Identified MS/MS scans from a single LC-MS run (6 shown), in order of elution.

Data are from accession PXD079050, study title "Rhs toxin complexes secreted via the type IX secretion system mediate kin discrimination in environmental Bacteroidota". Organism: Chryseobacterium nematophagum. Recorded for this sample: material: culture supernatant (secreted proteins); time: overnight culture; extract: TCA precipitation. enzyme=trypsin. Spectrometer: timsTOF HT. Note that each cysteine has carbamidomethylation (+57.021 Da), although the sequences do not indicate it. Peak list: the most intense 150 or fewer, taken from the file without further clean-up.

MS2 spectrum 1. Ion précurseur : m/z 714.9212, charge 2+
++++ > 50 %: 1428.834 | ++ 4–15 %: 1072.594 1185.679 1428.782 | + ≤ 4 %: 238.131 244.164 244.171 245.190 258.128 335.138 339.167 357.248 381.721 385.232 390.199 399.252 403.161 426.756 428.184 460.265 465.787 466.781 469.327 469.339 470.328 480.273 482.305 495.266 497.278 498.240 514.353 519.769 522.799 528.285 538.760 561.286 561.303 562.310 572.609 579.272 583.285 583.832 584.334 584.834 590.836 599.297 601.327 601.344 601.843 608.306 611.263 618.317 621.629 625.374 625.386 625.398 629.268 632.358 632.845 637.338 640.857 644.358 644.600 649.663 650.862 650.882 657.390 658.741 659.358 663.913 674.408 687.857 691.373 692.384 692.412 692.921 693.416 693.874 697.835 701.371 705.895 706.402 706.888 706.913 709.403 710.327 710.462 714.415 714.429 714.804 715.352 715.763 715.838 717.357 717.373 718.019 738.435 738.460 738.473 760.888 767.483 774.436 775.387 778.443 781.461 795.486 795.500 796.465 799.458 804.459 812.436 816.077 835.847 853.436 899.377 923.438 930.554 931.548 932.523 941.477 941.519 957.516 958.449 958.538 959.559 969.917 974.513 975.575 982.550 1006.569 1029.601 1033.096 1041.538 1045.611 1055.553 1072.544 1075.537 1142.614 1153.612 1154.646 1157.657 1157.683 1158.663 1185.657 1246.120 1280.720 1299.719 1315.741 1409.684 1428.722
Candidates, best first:
  IRNIQIGYNLPK | 0.99
Modified residues: none
Mass error: +2.1 ppm
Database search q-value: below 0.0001
Source protein: SusC/RagA family TonB-linked outer membrane protein (D1632_13015, A0A3M7L928)
Order not shown by the fragments: R2-N3, P11-K12
Annotation: [(1428.834, "precursor"), (1185.679, "b10"), (1072.594, "b9"), (1157.683, "a10"), (738.460, "b6"), (795.486, "b7"), (706.402, "precursor-NH3(2+)"), (710.462, "a6"), (244.164, "y2"), (357.248, "y3"), (958.538, "b8"), (625.374, "b5"), (1045.611, "y9"), (1315.741, "y11"), (932.523, "y8"), (778.443, "b7-NH3"), (691.373, "y6"), (804.459, "y7"), (1142.614, "y10-NH3"), (767.483, "a7"), (528.285, "b9-NH3(2+)"), (930.554, "a8"), (941.519, "b8-NH3"), (1055.553, "b9-NH3"), (584.334, "b10-H2O(2+)"), (584.834, "b10-H2O(2+) 13C")]

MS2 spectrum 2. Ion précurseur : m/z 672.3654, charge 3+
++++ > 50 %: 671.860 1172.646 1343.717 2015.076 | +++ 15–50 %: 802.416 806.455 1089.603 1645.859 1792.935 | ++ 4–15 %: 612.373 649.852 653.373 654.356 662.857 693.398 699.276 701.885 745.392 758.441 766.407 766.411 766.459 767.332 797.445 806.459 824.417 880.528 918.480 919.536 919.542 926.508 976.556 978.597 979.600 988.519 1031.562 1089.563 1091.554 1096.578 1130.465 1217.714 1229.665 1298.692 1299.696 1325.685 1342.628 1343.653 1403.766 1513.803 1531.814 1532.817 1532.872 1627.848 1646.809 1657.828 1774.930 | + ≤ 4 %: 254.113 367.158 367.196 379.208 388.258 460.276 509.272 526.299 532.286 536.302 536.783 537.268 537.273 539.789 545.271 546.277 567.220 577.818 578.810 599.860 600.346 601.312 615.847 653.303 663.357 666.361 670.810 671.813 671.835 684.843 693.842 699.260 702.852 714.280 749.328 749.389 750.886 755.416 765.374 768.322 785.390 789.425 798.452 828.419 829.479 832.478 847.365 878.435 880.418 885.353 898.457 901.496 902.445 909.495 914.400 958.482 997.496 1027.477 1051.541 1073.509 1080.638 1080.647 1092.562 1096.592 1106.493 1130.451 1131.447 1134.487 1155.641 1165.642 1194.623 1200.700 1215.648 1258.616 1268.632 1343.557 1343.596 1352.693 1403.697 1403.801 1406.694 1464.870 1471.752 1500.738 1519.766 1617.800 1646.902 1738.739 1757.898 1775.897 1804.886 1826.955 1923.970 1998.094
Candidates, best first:
  KGLVVDWQTSVGNVDNKR | 0.90
Modified residues: none
Mass error: +7.3 ppm
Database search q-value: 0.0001
Order not shown by the fragments: K1-V4, V5-D6, W7-Q8, N13-V14, D15-R18
Annotation: [(2015.076, "precursor"), (802.416, "y7"), (612.373, "b6"), (745.392, "y6"), (988.519, "y9"), (926.508, "b8"), (1096.578, "b10-H2O"), (1089.563, "y10"), (1500.738, "y13-H2O"), (532.286, "y4"), (901.496, "y8"), (666.361, "precursor-H2O(3+)"), (909.495, "b8-NH3"), (785.390, "y7-NH3"), (1403.697, "y12"), (693.842, "y12-NH3(2+)"), (1617.800, "y14")]

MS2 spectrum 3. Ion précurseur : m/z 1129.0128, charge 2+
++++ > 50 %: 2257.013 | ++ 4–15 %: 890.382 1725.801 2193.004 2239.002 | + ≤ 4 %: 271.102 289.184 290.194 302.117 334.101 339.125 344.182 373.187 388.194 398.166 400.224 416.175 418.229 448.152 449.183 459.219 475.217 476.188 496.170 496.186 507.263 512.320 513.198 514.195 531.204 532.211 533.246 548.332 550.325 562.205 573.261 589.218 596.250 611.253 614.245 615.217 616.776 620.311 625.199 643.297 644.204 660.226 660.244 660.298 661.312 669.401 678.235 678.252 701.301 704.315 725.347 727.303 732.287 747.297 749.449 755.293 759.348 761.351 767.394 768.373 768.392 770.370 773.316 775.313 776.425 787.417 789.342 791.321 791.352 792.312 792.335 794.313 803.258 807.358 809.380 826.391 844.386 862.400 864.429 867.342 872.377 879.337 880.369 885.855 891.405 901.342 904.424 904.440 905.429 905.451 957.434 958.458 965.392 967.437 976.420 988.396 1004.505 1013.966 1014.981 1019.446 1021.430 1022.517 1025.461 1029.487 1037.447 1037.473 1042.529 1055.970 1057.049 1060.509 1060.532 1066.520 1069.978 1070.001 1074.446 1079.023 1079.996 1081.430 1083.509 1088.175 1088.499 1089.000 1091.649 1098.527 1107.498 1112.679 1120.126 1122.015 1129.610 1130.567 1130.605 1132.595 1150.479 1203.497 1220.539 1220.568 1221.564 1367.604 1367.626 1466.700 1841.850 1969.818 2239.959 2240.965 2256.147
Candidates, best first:
  ETNADM[+15.9949]IVFCGVHFMAEAAK | 0.90
Modified residues: oxidation on M6
Mass error: +4.3 ppm
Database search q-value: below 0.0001
Source protein: Quinolinate synthase (nadA, A0A3M7L5C0)
Order not shown by the fragments: E1-T2, N3-A4, G11-V12, H13-F14, M15-A16
Annotation: [(2257.013, "precursor"), (890.382, "b8"), (1367.626, "y12"), (678.235, "b6"), (620.311, "y6"), (773.316, "b7-H2O"), (660.226, "b6-H2O"), (904.424, "y8"), (1013.966, "y18(2+)"), (905.429, "y8 13C"), (791.321, "b7"), (872.377, "b8-H2O"), (1841.850, "y16"), (1466.700, "y13"), (289.184, "y3"), (1037.447, "b9"), (398.166, "b4-H2O"), (862.400, "a8"), (1060.532, "y10"), (826.391, "b8-CH4SO"), (513.198, "b5-H2O"), (1220.539, "y11"), (976.420, "b17-NH3(2+)"), (400.224, "y4-H2O"), (416.175, "b4"), (1042.529, "y10-H2O"), (1019.446, "b9-H2O"), (531.204, "b5"), (418.229, "y4"), (1055.970, "b19(2+)"), (725.347, "y13-NH3(2+)")]

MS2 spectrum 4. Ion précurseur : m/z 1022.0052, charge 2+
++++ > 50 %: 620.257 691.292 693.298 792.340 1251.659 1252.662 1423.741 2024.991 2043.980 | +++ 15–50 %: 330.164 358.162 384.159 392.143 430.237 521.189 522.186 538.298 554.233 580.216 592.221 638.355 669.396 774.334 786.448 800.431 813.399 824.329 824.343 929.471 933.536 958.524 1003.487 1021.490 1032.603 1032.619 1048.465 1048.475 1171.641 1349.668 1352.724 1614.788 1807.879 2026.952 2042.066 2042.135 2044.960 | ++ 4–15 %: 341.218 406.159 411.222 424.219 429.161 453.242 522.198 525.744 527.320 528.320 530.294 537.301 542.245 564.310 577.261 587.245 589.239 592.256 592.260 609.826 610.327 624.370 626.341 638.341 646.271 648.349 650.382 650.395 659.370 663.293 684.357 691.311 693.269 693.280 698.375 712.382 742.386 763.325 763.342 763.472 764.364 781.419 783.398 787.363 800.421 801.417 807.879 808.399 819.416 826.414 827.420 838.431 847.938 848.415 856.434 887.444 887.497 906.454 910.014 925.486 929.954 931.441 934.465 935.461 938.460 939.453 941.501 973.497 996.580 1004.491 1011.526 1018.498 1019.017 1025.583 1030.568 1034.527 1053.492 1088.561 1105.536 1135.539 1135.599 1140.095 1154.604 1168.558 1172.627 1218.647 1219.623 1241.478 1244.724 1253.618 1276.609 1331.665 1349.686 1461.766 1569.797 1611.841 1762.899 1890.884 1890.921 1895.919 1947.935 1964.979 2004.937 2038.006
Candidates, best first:
  DFEEVATPEFDLLLNYK | 0.99
Modified residues: none
Mass error: +3.6 ppm
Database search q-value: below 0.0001
Source protein: Uncharacterized protein (D1632_08805, A0A3M7LAD4)
Order not shown by the fragments: D1-E3, F10-D11, N15-K17
Annotation: [(1251.659, "y10"), (792.340, "b7"), (620.257, "b5"), (691.292, "b6"), (1423.741, "y12"), (1252.662, "y10 13C"), (521.189, "b4"), (1352.724, "y11"), (774.334, "b7-H2O"), (392.143, "b3"), (358.162, "int. EEV"), (1762.899, "y15-H2O"), (537.301, "y4"), (1025.583, "y8"), (712.382, "y12(2+)"), (763.472, "y6"), (406.159, "int. FEE"), (626.341, "y10(2+)"), (592.260, "a5"), (341.218, "int. LLN"), (424.219, "y3"), (1154.604, "y9"), (650.382, "y5")]

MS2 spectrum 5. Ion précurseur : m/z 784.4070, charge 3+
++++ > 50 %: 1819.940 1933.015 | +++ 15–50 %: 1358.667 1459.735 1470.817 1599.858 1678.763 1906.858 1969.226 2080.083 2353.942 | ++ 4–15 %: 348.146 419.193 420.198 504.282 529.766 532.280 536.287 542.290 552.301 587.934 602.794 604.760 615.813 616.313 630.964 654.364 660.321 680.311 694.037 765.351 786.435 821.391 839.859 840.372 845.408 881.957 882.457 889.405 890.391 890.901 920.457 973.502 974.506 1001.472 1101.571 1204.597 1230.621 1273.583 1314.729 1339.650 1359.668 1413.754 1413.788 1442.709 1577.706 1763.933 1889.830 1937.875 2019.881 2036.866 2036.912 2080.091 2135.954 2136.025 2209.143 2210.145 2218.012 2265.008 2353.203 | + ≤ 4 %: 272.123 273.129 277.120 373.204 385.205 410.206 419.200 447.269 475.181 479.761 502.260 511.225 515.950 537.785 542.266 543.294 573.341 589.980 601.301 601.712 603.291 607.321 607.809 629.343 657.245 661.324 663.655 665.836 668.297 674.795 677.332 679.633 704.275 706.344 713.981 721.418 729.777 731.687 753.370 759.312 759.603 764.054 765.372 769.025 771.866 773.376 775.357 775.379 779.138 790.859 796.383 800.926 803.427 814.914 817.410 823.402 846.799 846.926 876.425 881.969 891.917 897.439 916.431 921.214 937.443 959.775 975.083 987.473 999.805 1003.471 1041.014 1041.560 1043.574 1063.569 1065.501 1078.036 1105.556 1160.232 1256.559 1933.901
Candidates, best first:
  AAEFIGYEGVGTIEFLVDKHR | 0.99
Modified residues: none
Mass error: +1.5 ppm
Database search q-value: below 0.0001
Source protein: Biotin carboxylase (accC, A0A3M7L812)
Order not shown by the fragments: T12-I13, E14-L16, V17-R21
Annotation: [(1819.940, "y16"), (1933.015, "y17"), (2080.083, "y18"), (1470.817, "y13"), (1599.858, "y14"), (1314.729, "y11"), (2209.143, "y19"), (882.457, "y15(2+) 13C"), (2210.145, "y19 13C"), (419.193, "b4"), (881.957, "y15(2+)"), (532.280, "b5"), (504.282, "a5"), (1413.788, "y12"), (654.364, "y5"), (694.037, "y18(3+)"), (272.123, "b3"), (629.343, "y10(2+)"), (1043.574, "y8")]

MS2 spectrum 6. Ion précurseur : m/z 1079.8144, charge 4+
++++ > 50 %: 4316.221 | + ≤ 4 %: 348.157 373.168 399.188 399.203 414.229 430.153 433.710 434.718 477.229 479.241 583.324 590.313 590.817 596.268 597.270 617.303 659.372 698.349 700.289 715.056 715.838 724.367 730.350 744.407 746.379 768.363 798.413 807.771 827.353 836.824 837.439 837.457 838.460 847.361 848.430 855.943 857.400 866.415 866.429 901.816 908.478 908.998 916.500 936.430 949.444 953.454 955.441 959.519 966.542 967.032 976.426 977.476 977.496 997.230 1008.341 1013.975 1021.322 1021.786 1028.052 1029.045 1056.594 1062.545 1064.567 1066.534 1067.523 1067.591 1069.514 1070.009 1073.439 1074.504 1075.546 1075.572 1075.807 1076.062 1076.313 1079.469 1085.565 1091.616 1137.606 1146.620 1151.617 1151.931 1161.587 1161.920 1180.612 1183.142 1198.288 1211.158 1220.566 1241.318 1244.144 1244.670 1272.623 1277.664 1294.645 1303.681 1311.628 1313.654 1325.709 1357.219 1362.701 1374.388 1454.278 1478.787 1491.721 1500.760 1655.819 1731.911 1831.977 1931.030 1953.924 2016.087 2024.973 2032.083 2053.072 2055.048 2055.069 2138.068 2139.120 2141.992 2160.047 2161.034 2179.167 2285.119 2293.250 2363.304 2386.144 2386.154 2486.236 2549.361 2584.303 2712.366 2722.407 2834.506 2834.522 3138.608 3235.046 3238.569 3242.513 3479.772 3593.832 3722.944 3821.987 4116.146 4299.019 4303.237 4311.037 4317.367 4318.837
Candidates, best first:
  AEFFTKLPEVAEEIKVVTFIAGEGDISTDLLSPGNQAHSR | 0.90
Modified residues: none
Mass error: +6.3 ppm
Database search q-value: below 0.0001
Source protein: Bifunctional aconitate hydratase 2/2-methylisocitrate dehydratase (D1632_00965, A0A3M7LES2)
Order not shown by the fragments: A1-E2, P8-E12, G22-E23, P33-R40
Annotation: [(4316.221, "precursor"), (866.429, "y8"), (953.454, "y9"), (4116.146, "y38"), (2584.303, "y25"), (3479.772, "y33"), (1953.924, "y19"), (2386.154, "y23"), (2363.304, "b21"), (3821.987, "y36"), (1198.288, "y34(3+)"), (2179.167, "b19"), (837.457, "b7"), (2549.361, "b23"), (1831.977, "b16"), (1931.030, "b17"), (2024.973, "y20"), (2032.083, "b18"), (916.500, "b16(2+)"), (590.817, "y11(2+) 13C"), (838.460, "b7 13C"), (2138.068, "y21"), (2285.119, "y22"), (1066.534, "y10"), (2712.366, "y26"), (590.313, "y11(2+)"), (2834.506, "b26"), (724.367, "b6"), (1146.620, "b20(2+)"), (798.413, "y15(2+)"), (1075.546, "precursor-NH3(4+)"), (433.710, "y8(2+)"), (1362.701, "b12"), (977.476, "y19(2+)"), (936.430, "y9-NH3"), (1069.514, "y21(2+)"), (348.157, "b3"), (477.229, "y9(2+)"), (596.268, "b5"), (1294.645, "y12"), (1303.681, "b24(2+)"), (1491.721, "b13"), (746.379, "b13(2+)"), (1070.009, "y21(2+) 13C"), (698.349, "y13(2+)"), (597.270, "b5 13C")]